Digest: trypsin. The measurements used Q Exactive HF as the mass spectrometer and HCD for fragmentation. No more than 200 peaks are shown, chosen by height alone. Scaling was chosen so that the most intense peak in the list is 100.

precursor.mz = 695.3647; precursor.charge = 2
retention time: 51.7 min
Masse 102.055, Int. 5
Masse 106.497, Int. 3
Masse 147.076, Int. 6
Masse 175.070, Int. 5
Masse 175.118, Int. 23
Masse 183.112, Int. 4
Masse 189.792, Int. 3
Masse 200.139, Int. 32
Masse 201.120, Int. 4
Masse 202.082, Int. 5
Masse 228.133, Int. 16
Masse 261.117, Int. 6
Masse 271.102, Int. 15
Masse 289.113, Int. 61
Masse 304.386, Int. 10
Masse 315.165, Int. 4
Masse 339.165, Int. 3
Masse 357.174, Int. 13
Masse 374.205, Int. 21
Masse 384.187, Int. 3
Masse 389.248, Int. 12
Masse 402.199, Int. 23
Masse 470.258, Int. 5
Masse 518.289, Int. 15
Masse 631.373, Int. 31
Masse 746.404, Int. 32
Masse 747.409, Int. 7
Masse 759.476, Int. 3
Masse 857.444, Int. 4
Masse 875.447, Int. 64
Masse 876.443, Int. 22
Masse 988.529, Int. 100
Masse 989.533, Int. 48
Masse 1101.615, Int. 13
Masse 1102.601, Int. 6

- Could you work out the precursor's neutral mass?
  With 1.00728 as the proton mass, (m/z − 1.00728) × 2 = 1388.715 Da.

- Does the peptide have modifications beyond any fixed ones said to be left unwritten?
  Negative.

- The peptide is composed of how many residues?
  12 residues long.

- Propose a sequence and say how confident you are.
  SSNILEDIETLR
Assignment confidence: high
Also possible: n/a

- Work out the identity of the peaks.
  y1 175.12 | y3 389.25 | y4 518.29 | y5 631.37 | y6 746.40 | y7 875.45 | y8 988.53 | y9 1101.62 | b2 175.07 | b3 289.11 | b4 402.20 | y7-H2O 857.44 | b3-H2O 271.10 | b4-H2O 384.19 | a2 147.08 | a3 261.12 | a4 374.21 | int NI-CO 200.14 | int SN 202.08 | int NI 228.13 | int SNI 315.17 | int NILE 470.26 | imm(E) 102.06 | y6 isotope 747.41 | y7 isotope 876.44 | y8 isotope 989.53

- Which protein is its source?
  Coatomer subunit delta (PCOR1329_LOCUS25487, A0ABN9S0V0, Prorocentrum cordatum), residues 72 to 83.